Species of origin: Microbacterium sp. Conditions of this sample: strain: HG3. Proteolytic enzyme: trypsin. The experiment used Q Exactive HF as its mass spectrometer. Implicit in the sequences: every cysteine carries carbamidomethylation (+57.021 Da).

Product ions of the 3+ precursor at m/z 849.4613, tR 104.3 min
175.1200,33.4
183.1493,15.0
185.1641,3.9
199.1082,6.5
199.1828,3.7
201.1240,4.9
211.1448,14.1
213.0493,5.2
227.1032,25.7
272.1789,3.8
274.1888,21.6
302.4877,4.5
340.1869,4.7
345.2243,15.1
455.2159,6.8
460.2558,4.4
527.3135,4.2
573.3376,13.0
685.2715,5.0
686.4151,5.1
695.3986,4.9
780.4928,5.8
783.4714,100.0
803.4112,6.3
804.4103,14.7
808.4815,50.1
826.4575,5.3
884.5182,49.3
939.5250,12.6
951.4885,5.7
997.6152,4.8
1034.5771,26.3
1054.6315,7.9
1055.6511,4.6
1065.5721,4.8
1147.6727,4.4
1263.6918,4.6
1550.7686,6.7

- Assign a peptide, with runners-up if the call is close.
  * IWARPALPEIDDDGLTPILDAVR - very strong, 99%

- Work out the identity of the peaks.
  - 175.1200: y1
- 274.1888: y2
- 345.2243: y3
- 460.2558: y4
- 573.3376: y5
- 686.4151: y6
- 783.4714: y7
- 884.5182: y8
- 997.6152: y9
- 1054.6315: y10
- 527.3135: b4
- 695.3986: b6
- 808.4815: b7
- 1034.5771: b9
- 1147.6727: b10
- 272.1789: a2
- 780.4928: a7
- 183.1493: internal LP-CO
- 199.1082: internal TP
- 211.1448: internal LP
- 227.1032: internal PE
- 340.1869: internal LPE
- 455.2159: internal PEID
- 685.2715: internal PEIDDD

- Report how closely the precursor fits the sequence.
  Referenced to the computed m/z of 849.4586, the error is +3.2 ppm.

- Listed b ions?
  b4, b6, b7, b9 and b10.